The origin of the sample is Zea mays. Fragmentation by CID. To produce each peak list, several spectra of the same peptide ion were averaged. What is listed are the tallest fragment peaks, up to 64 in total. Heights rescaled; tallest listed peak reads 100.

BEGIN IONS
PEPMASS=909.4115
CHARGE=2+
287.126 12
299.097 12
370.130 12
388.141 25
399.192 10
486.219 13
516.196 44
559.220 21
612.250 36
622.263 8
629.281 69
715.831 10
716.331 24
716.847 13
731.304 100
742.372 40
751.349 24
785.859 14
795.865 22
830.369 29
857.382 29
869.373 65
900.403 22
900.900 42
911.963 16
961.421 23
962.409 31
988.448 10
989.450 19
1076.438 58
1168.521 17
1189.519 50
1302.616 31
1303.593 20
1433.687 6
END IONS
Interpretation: DNSAQLLDMVTAC(cam)HDK
How sure: confident, 99%
Mods: carbamidomethylation on C13
Chemical formula: C73H120N22O28S2
Intensity explained: 73%
Backbone bonds with an ion: 10 of 15
Order not fixed by the main ion series: D1-S3, T11-A12, H14-K16
Annotation: y6 (731.304), b6 (629.281), y9 (1076.438), y10 (1189.519), b5 (516.196), precursor-H2O++ iso1 (900.900), b7 (742.372), b6-NH3 (612.250), y11 (1302.616), y7 (830.369), b8 (857.382), b4 (388.141), y13++ (751.349), y8 (961.421), precursor-H2O++ (900.403), y4 (559.220), y14-H2O++ (785.859), b3-H2O (299.097), b4-H2O (370.130), internal-SAQ (287.126), y3 (399.192), y12++ (715.831)